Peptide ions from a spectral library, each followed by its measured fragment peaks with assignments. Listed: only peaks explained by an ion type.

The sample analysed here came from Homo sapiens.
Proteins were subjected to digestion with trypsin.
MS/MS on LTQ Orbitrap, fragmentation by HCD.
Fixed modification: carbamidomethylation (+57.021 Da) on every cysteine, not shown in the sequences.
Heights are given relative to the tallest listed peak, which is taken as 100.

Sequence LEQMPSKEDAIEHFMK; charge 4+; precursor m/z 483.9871
120.081 = 61 [immonium F]
129.103 = 100 [y1-18]
130.086 = 35 [y1-17]
147.113 = 47 [y1]
215.140 = 48 [a2]
243.135 = 24 [b2]
313.188 = 11 [int PSK]
371.195 = 14 [b3]
425.222 = 23 [y3]
477.902 = 13 [y12^3+]
562.284 = 21 [y4]
624.313 = 12 [y10^2+]
667.828 = 11 [y11^2+]
691.327 = 25 [y5]
716.353 = 50 [y12^2+]
804.410 = 12 [y6]
875.451 = 9 [y7]
990.480 = 14 [y8]
1119.504 = 16 [y9]
Match confidence: near certain

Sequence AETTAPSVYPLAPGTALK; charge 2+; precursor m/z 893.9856
129.103 = 27 [y1-18]
136.076 = 20 [immonium Y]
147.114 = 15 [y1]
201.087 = 24 [b2]
256.130 = 33 [int APS]
266.151 = 14 [int PSV-18]
284.161 = 21 [int PSV]
302.131 = 11 [b3]
385.174 = 27 [b4-18]
403.185 = 10 [b4]
440.255 = 11 [int PGTAL]
447.223 = 16 [int PSVY]
456.209 = 17 [b5-18]
474.221 = 16 [b5]
586.358 = 100 [y6]
657.384 = 18 [y7]
867.534 = 59 [y9]
868.539 = 61 [y9 13C]
1030.584 = 25 [y10]
1313.747 = 37 [y13]
Match confidence: near certain

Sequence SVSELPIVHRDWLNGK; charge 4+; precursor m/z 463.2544
129.103 = 5 [y1-18]
130.087 = 3 [y1-17]
147.113 = 4 [y1]
159.095 = 3 [immonium W]
159.113 = 100 [a2]
183.150 = 18 [int LP-28]
187.108 = 12 [b2]
189.087 = 25 [int SE-28]
204.135 = 8 [y2]
211.145 = 12 [int LP]
217.082 = 42 [int SE]
301.151 = 2 [y3-17]
310.214 = 2 [int PIV]
318.179 = 7 [y3]
330.166 = 3 [int SEL]
445.584 = 3 [y11^3+]
498.258 = 2 [b5-18]
504.758 = 2 [y8-17^2+]
513.268 = 2 [y8^2+]
554.288 = 2 [y9-17^2+]
554.788 = 2 [y9-17^2+ 13C]
562.802 = 8 [y9^2+]
617.344 = 2 [y5]
619.341 = 3 [y10^2+]
659.363 = 5 [y11-17^2+]
659.860 = 8 [y11-17^2+ 13C]
667.872 = 18 [y11^2+]
718.400 = 3 [int PIVHRD]
724.418 = 2 [y12^2+]
888.472 = 2 [y7]
889.472 = 2 [y7 13C]
1025.523 = 4 [y8]
1107.574 = 2 [y9-17]
1124.598 = 3 [y9]
1237.682 = 2 [y10]
Match confidence: near certain